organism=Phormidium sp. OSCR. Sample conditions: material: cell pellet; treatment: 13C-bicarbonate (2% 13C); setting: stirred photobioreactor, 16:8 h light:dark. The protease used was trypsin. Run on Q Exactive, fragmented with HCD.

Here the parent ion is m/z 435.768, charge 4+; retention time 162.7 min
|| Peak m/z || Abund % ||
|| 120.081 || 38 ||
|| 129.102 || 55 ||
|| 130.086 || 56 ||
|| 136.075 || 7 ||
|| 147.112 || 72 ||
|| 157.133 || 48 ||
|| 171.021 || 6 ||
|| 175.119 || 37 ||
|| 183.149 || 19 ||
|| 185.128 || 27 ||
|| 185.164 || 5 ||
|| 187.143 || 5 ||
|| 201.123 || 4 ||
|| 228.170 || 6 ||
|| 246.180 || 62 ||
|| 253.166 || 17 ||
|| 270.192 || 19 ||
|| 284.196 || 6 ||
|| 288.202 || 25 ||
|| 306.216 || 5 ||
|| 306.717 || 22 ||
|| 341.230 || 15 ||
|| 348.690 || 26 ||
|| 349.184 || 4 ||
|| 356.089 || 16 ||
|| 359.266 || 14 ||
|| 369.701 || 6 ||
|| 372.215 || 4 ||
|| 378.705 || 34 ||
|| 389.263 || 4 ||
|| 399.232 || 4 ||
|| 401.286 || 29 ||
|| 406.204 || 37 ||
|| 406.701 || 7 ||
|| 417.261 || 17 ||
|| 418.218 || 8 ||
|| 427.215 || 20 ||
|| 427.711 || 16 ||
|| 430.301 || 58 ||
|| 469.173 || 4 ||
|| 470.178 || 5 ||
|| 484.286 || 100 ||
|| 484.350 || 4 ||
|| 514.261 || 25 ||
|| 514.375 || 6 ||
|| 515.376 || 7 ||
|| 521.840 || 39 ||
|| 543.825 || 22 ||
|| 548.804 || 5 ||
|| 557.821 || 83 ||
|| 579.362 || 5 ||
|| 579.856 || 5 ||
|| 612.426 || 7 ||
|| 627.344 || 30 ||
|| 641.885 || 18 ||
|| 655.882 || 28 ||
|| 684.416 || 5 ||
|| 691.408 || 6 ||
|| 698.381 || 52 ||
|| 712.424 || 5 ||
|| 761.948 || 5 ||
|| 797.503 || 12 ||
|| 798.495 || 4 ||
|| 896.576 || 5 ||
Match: ALRLEDIRFPVALVK, 99%
Mods: none
Elemental formula: C81H138N22O20
Matched intensity: 62%
Bond coverage: 10 of 14
Measured neutral mass: 1739.043 Da
Residues whose order the peaks leave open: A1-L2, L4-E5, I7-R8, P10-V11
Peak labels: 147.112 y1, 246.180 y2, 359.266 y3, 430.301 y4, 521.840 y9²⁺, 579.362 y10²⁺, 185.128 b2, 341.230 b3, 698.381 b6, 484.286 b8²⁺, 557.821 b9²⁺, 372.215 b9³⁺, 655.882 b11²⁺, 691.408 b12²⁺, 129.102 y1-H2O, 130.086 y1-NH3, 228.170 y2-H2O, 157.133 a2, 270.192 internal LR, 284.196 internal VAL, 399.232 internal RLE, 417.261 internal IRF, 514.261 internal RLED, 120.081 immonium F